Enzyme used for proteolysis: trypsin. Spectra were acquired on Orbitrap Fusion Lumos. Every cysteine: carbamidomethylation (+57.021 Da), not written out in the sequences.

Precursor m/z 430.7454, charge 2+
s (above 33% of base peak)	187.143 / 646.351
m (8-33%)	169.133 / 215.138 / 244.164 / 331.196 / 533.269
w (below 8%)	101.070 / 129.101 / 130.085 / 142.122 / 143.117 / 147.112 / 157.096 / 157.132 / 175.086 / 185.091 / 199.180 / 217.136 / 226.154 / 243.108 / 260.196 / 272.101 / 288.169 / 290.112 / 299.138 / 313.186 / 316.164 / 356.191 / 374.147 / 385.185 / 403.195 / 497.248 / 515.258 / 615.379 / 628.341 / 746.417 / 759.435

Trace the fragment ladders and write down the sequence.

A neutral mass of 859.476 Da follows from the precursor at m/z 430.7454 with charge 2+.

y ladder from the C-terminus, baseline water + proton = 19.018:
y1 147.112: +128.094 = K
y2 244.164: +97.052 = P
y3 331.196: +87.032 = S
y? 533.269: +202.073 = a gap that fits A + M, or D + S (order open)
y? 646.351: +113.082 = L/I
y? 759.435: +113.084 = L/I
Whole peptide (MH+) minus the last y ion: 101.05 = T

Result: TLL(202.073 Da)SPK, incomplete where a mass is shown. Each L may be isoleucine.

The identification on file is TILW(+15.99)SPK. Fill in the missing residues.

Gap 202.073 -> W(+15.99) (202.074)
The whole peptide comes to 859.480 Da, against 859.476 measured.

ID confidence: 90%
Annotated peaks: y1 (147.112); y2 (244.164); y3 (331.196); y4 (533.269); y5 (646.351); y6 (759.435); b2 (215.138); y1-H2O (129.101); y1-NH3 (130.085); y2-H2O (226.154); y3-H2O (313.186); y4-H2O (515.258); y5-H2O (628.341); a2 (187.143); internal SP-CO (157.096); internal SP (185.091); internal W(+15.99)S-H2O (272.101); internal LW(+15.99)-CO (288.169); internal W(+15.99)S (290.112); internal LW(+15.99) (316.164); internal LW(+15.99)S-H2O (385.185); internal LW(+15.99)S (403.195)